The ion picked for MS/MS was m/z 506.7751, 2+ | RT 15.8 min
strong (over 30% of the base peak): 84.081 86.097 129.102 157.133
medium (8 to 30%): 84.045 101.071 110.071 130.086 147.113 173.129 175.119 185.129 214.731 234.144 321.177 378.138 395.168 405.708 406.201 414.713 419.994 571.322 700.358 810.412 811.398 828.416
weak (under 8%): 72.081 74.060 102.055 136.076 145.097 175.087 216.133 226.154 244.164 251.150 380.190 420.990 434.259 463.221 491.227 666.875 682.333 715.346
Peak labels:
- y1, 147.113
- y2, 234.144
- y3, 321.177
- y4, 434.259
- y5, 571.322
- y6, 700.358
- y7, 828.416
- y7 2+, 414.713
- b2, 185.129
- y1-H2O, 129.102
- y1-NH3, 130.086
- y2-H2O, 216.133
- y7-H2O, 810.412
- y7-NH3, 811.398
- y7-H2O 2+, 405.708
- y7-NH3 2+, 406.201
- a2, 157.133
- int HL, 251.150
- int EHL, 380.190
- int QEH, 395.168
- immonium E-H2O, 84.045
- immonium K-NH3, 84.081
- immonium L/I, 86.097
- immonium Q, 101.071
- immonium E, 102.055
- immonium H, 110.071
Likeliest peptide: AIQEHLSSK 0.99
Mods: none
Chemical formula: C43H73N13O15
Calculated mass: 1011.5349 Da
Precursor error: +0.7 ppm
Intensity explained: 82%
Bond coverage: 7 of 8
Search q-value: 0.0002
Neutral mass: 1011.536 Da

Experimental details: Taxon: Dreissena polymorpha. Peptides were generated by digestion with trypsin. These spectra were measured on Q Exactive.